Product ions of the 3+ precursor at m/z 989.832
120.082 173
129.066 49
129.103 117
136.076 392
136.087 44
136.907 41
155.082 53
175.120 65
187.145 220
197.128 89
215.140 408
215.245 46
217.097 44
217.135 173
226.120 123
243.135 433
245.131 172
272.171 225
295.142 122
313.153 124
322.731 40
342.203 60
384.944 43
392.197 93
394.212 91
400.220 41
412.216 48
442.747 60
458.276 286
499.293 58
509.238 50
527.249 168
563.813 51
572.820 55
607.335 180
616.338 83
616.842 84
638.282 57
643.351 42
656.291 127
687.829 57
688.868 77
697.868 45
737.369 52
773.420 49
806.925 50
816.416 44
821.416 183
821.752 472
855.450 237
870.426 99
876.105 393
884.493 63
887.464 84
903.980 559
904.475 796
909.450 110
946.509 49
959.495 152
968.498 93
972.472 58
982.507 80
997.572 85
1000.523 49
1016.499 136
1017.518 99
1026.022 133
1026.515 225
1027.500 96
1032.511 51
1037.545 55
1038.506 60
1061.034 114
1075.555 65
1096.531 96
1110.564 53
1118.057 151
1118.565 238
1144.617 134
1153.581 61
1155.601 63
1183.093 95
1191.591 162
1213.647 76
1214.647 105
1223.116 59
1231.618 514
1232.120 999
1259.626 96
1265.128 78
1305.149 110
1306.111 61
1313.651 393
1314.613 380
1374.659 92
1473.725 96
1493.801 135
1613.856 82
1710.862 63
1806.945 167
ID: EIVPFFNGTYNLVVDDKENSEVPVSR 99%
Elemental formula: C133H203N33O44; Calculated monoisotopic mass: 2966.4662 Da; Protein: Stage 0 sporulation protein A homolog (SAMN02745219_00214, A0A1M6ANN2); Location: 224-249; Observed mass: 2966.474 Da; Order taken from the database: E1-I2, T9-V13, D16-K17, S20-V22, P23-S25
Matched peaks:
120.08 imm. F
136.08 imm. Y
175.12 y1
215.14 a2
243.14 b2
342.20 b3
392.20 int PFF
458.28 y4
687.83 y12^2
737.37 y13^2
773.42 y7
876.11 y23^3
887.46 y8
1016.50 y9
1032.51 y18^2
1061.03 y19^2
1118.06 y20^2
1118.57 y20^2 13C
1191.59 y21^2
1259.63 y11
1265.13 y22^2
1305.15 y23-NH3^2
1313.65 y23^2
1374.66 y12
1473.73 y13

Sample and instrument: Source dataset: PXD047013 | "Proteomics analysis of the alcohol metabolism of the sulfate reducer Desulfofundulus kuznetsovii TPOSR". The sample was sourced from Desulfofundulus sp. TPOSR. Conditions of this sample: strain: TPOSR (DSM 110707); genome: GCF_011393055.1; material: cells; treatment: lactate (20 mM) as electron donor; time: mid-exponential phase. For digestion, trypsin was used. The spectra come from Orbitrap Exploris 480, and fragmentation was by HCD.